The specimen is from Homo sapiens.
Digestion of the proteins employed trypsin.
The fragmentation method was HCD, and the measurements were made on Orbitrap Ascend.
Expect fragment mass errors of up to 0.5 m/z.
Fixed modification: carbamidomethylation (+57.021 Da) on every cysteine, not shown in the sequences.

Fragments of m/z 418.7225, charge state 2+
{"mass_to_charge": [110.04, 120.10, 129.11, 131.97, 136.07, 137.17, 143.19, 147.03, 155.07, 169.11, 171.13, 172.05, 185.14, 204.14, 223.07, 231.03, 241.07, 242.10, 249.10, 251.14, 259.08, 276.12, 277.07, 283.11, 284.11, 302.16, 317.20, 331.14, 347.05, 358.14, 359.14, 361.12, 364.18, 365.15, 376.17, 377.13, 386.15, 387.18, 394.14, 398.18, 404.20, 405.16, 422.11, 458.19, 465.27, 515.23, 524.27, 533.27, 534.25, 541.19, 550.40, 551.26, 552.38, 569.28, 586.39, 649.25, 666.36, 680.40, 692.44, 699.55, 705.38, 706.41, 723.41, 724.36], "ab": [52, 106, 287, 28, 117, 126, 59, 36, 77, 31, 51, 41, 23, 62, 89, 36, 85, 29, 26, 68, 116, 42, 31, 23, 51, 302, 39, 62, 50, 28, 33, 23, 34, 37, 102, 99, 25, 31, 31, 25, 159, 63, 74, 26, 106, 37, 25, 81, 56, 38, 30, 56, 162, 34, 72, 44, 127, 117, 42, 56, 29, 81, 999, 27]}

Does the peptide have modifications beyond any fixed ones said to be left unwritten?
Yes. What should be reported: a heavy SILAC label on K7.

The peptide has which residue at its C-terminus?
K, lysine.

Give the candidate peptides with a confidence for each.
{"IGNSYFK[Label:13C(6)15N(2)]": 0.99}

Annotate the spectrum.
120.10 [immonium F] | 136.07 [immonium Y] | 137.17 [y1-H2O] | 143.19 [a2] | 155.07 [y1] | 171.13 [b2] | 302.16 [y2] | 465.27 [y3] | 552.38 [y4] | 666.36 [y5] | 705.38 [y6-H2O] | 706.41 [y6-NH3] | 723.41 [y6] | 724.36 [y6 M+1]

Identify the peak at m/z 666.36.
Ion: y5. m/z: 666.36. Corresponds to the last 5 residues (NSYFK), charge 1+.

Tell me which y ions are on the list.
y1, y2, y3, y4, y5 and y6.

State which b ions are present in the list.
b2.